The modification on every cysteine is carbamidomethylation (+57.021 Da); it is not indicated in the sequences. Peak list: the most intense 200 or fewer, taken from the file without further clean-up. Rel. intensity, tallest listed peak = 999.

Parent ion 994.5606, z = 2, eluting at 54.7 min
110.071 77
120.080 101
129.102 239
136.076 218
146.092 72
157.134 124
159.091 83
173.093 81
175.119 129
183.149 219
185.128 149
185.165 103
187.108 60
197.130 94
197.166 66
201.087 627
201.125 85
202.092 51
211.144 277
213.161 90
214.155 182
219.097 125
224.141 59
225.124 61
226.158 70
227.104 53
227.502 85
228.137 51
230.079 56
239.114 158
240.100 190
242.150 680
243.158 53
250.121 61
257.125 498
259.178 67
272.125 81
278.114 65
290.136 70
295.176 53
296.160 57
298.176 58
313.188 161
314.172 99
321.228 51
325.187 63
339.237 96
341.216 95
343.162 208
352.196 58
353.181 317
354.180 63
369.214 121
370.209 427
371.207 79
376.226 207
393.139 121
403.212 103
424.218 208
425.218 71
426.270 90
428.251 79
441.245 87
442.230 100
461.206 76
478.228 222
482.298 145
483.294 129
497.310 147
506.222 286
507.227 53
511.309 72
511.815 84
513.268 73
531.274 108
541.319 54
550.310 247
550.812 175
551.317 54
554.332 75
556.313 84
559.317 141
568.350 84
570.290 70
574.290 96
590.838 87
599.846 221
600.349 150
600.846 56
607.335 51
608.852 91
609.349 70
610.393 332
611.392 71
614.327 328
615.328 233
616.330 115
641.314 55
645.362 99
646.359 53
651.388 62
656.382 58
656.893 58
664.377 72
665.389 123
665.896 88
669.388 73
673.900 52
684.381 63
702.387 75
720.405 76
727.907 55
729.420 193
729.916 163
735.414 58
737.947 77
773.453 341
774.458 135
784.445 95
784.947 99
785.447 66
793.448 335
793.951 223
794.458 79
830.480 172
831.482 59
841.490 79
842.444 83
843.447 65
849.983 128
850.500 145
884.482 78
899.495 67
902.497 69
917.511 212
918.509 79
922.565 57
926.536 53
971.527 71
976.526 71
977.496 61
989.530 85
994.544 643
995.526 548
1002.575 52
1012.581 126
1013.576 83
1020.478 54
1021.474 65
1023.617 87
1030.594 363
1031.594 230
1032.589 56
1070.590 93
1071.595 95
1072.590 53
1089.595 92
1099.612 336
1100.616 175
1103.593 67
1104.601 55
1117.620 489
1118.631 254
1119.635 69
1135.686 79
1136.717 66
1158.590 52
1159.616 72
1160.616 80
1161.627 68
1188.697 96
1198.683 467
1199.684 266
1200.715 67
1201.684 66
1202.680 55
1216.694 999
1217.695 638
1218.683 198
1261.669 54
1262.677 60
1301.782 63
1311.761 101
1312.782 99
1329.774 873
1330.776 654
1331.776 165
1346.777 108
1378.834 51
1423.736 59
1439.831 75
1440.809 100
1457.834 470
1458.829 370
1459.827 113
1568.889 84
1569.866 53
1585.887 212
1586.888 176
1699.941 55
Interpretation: KPLSALYGSLSVLQQLAEA
Confidence: very high
Chemical formula: C90H150N22O28; Intensity explained: 65%; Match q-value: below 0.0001; Organism: Bos taurus
Assignments:
1216.694	b12
1329.774	b13
242.150	internal-LQ
1330.776	b13 isotope
1217.695	b12 isotope
201.087	y2-H2O
257.125	internal-QQ
1117.620	b11
1457.834	b14
1198.683	b12-H2O
370.209	internal-LQQ
1458.829	b14 isotope
1030.594	b10
773.453	b7
1099.612	b11-H2O
793.448	b15++
610.393	b6
211.144	internal-PL
1199.684	b12-H2O isotope
1118.631	b11 isotope
550.310	b11-H2O++
1031.594	b10 isotope
793.951	b15++ isotope
599.846	b12-H2O++
183.149	internal-PL-CO
136.076	immonium Y
1585.887	b15
917.511	b9
729.420	b14++
214.155	internal-LQ-CO
1586.888	b15 isotope
550.812	b11-H2O++ isotope
1100.616	b11-H2O isotope
830.480	b8
1331.776	b13 2nd isotope
729.916	b14++ isotope
313.188	internal-QLA
600.349	b12-H2O++ isotope
185.128	internal-AL
497.310	b5
482.298	internal-PLSAL
559.317	b11++
774.458	b7 isotope
483.294	internal-LQQL
849.983	b16++
1012.581	b10-H2O
219.097	y2
157.134	internal-AL-CO
665.389	b13++
369.214	internal-PLSA
1459.827	b14 2nd isotope
531.274	y5
403.212	y4
185.165	internal-VL-CO
1311.761	b13-H2O
442.230	internal-QLAE
1440.809	b14-NH3
645.362	internal-PLSALY
314.172	internal-LAE
784.947	b15-H2O++ isotope
1188.697	a12
339.237	b3
1071.595	y10
341.216	internal-VLQ
784.445	b15-H2O++
608.852	b12++
213.161	internal-VL
426.270	b4
665.896	b13++ isotope
441.245	internal-QQLA
1568.889	b15-NH3
1013.576	b10-H2O isotope
272.125	y3-H2O
918.509	b9 isotope
428.251	internal-SVLQ
794.458	b15++ 2nd isotope
841.490	b16-NH3++
720.405	b14-H2O++
1439.831	b14-H2O
513.268	y5-H2O
611.392	b6 isotope
609.349	b12++ isotope
226.158	b2
290.136	y3
1119.635	b11 2nd isotope
899.495	b9-H2O
785.447	b15-H2O++ 2nd isotope
1301.782	a13
187.108	internal-SV
831.482	b8 isotope
298.176	internal-PLS
656.382	b13-H2O++
296.160	internal-LAE-H2O
1032.589	b10 2nd isotope
600.846	b12-H2O++ 2nd isotope
641.314	y6-H2O
551.317	b11-H2O++ 2nd isotope
646.359	internal-PLSALY isotope
1072.590	y10 isotope
202.092	y2-H2O isotope
321.228	b3-H2O

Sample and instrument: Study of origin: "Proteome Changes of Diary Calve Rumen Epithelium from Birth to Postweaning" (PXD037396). Sample organism: Bos taurus. Rumen epithelium ground in liquid nitrogen, lysed in urea buffer, reduced, alkylated, acetone precipitated, trypsin digested and C18 desalted. Label-free nanoLC-MS/MS on a C18 column with a Q Exactive HF, data-dependent top-40 HCD. The sample: strain: Holstein; material: rumen epithelium. Peptides were generated by digestion with trypsin. Instrument: Q Exactive HF, HCD.